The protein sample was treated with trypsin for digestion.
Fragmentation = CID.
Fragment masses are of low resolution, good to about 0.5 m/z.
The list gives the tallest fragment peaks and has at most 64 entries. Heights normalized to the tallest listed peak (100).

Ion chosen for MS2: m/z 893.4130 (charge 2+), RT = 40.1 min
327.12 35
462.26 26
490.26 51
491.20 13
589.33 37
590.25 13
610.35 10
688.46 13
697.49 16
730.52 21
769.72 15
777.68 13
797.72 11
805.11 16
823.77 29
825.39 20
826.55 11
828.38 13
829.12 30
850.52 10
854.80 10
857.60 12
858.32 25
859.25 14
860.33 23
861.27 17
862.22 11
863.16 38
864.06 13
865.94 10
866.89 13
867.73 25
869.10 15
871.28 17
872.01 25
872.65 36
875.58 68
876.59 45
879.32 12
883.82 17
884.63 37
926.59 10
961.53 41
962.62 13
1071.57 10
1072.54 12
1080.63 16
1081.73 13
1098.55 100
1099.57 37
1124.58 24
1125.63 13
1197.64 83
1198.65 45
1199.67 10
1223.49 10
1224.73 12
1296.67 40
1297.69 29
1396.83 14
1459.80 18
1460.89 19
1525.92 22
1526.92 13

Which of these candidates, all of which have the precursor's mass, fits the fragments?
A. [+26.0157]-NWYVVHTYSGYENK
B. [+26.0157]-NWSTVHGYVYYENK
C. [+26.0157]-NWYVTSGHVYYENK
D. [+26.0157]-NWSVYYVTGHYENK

Answer: A
Matched b and y ions stand at 18 for A, 6 for B, 11 for C and 6 for D.

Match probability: 90%
Fragment annotation:
- 327.12: b2
- 462.26: a3
- 490.26: b3
- 491.20: b3 isotope
- 589.33: b4
- 590.25: b4 isotope
- 610.35: y5
- 688.46: b5
- 697.49: y6
- 730.52: y12++
- 825.39: b6
- 826.55: b6 isotope
- 860.33: y7
- 884.63: prec-H2O++
- 926.59: b7
- 961.53: y8
- 962.62: y8 isotope
- 1071.57: b8-H2O
- 1072.54: b8-NH3
- 1098.55: y9
- 1099.57: y9 isotope
- 1197.64: y10
- 1198.65: y10 isotope
- 1296.67: y11
- 1297.69: y11 isotope
- 1396.83: b11
- 1459.80: y12
- 1460.89: y12 isotope